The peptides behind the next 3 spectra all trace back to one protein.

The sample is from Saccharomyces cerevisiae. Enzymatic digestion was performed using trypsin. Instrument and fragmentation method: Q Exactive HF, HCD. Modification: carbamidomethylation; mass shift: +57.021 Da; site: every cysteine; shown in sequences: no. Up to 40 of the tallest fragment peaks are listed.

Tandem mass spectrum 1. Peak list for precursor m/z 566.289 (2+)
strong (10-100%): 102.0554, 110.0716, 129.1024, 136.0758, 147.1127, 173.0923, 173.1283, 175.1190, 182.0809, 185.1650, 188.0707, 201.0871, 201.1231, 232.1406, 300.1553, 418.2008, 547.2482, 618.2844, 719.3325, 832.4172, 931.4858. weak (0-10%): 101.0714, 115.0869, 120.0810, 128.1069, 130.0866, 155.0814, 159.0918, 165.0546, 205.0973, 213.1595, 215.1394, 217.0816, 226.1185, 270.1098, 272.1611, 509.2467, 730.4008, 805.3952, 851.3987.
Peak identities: imm. E 102.06, a2 173.09, y1 175.12, internal VI-CO 185.17, b2 201.09, internal VI 213.16, internal IT 215.14, y2 232.14, a3 272.16, b3 300.16, y4 418.20, y5 547.25, y6 618.28, y7 719.33, y8 832.42, y9 931.49
Proposed peptide: AEVITAEADGR
How sure: good, 90%

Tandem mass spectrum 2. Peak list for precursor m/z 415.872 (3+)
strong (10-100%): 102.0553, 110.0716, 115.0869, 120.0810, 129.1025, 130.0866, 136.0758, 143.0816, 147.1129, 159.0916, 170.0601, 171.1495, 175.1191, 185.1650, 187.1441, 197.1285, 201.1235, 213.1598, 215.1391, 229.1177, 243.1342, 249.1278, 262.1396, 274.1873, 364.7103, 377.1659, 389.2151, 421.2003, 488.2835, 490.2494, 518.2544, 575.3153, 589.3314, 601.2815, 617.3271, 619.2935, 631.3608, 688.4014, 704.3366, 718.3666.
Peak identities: imm. E 102.06, imm. H 110.07, imm. F 120.08, imm. W 159.09, y1 175.12, y2 274.19, y3 389.22, y6^2 421.20, y4 518.25, y5 704.34
Proposed peptide: KEFHWEDVR
How sure: firm, 99%

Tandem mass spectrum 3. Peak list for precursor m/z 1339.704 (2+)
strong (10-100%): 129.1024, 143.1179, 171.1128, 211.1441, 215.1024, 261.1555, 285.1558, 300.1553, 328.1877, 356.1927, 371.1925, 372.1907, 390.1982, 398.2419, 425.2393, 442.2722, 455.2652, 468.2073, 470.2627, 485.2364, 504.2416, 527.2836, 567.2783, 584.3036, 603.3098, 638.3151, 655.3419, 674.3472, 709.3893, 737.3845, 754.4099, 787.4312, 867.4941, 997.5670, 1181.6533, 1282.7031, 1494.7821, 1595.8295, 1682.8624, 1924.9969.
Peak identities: y1-H2O 129.10, a2 143.12, b2 171.11, internal PL 211.14, y2 261.16, internal AVN 285.16, b3 300.16, internal AVNA 356.19, b4 371.19, y3-H2O 372.19, y3 390.20, internal NAVL 398.24, b5 470.26, y4 504.24, b6-NH3 567.28, b6 584.30, y5 603.31, b7-NH3 638.32, b7 655.34, y6 674.35, b8-NH3 737.38, b8 754.41, y7 787.43, b9 867.49, y9 997.57, y11 1181.65, y12 1282.70, y14 1494.78, y15 1595.83, y16 1682.86, y18 1925.00
Proposed peptide: GLEAVNAVLESTPDTPSPLIAVNENK
How sure: firm, 99%

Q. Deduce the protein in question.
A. ATP-dependent 6-phosphofructokinase subunit beta (PFK2, P16862).

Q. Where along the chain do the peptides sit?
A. KEFHWEDVR (248-256), GLEAVNAVLESTPDTPSPLIAVNENK (500-525), AEVITAEADGR (833-843).

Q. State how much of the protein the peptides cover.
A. 5% of the protein: 46 of 959 residues.